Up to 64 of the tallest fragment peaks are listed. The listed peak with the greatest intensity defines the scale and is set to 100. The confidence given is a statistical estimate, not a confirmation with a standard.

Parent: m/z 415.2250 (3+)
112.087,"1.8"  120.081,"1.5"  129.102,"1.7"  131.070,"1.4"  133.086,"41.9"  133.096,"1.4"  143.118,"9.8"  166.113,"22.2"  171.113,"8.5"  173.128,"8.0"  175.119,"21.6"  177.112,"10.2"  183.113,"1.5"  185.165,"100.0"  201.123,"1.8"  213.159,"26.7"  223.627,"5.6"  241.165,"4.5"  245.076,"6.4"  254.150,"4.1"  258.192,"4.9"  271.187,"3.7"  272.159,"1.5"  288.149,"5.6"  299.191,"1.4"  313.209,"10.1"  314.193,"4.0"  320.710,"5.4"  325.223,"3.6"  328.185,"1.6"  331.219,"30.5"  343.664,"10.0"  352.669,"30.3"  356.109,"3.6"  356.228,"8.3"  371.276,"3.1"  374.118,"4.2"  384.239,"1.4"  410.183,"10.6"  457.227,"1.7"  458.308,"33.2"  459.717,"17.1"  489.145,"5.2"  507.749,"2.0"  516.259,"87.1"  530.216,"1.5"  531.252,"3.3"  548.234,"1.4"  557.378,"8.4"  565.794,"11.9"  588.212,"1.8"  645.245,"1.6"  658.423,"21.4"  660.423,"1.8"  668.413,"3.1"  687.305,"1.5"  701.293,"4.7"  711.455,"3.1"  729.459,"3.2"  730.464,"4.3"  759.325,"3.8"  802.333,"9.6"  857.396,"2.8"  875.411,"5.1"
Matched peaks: imm. R-NH3 = 112.09; y2++ = 166.11; y1 = 175.12; a2 = 185.17; b2 = 213.16; y3++ = 223.63; internal DE = 245.08; y4++ = 288.15; y2-H2O = 313.21; y2-NH3 = 314.19; internal LVD = 328.19; y2 = 331.22; y5-H2O++ = 343.66; y5++ = 352.67; internal DEE-H2O = 356.11; internal DEE = 374.12; y6++ = 410.18; internal LVDE = 457.23; y7++ = 459.72; internal DEED = 489.15; y8-NH3++ = 507.75; y8++ = 516.26; internal EEDR = 530.22; y9++ = 565.79; y5-NH3 = 687.31; y6-NH3 = 802.33
Best match: LVLVDEEDRR, very strong, 99%
Modifications: none
Chemical formula: C52H90N16O19
Precursor mass error: -2.9 ppm
Share of listed intensity explained: 65%
Protein: Vacuolar protein sorting-associated protein 26A (VPS26A, O75436)
Measured neutral mass: 1242.653 Da
Order not shown by the fragments: none

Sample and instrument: Source organism: Homo sapiens. Tandem mass spectra were obtained by HCD.